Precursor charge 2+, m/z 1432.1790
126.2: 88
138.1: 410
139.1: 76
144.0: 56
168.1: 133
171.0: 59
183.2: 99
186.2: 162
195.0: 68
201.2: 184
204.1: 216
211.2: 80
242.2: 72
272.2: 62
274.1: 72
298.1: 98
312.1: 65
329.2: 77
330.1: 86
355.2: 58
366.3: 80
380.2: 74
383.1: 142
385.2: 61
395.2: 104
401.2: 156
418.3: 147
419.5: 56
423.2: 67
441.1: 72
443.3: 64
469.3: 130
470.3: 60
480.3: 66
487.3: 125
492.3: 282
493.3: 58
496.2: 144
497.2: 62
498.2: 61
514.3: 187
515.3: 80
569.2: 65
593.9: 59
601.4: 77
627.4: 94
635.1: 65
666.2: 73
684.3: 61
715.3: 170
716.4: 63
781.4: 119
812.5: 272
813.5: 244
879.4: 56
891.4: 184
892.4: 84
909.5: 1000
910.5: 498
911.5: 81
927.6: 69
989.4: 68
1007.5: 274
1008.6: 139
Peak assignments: -
Potential peptides: unknown
Observed mass: 2862.343 Da

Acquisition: Species of origin: Mus musculus. For these measurements the instrument was Orbitrap Fusion Lumos. Fragment tolerance: 0.5 m/z.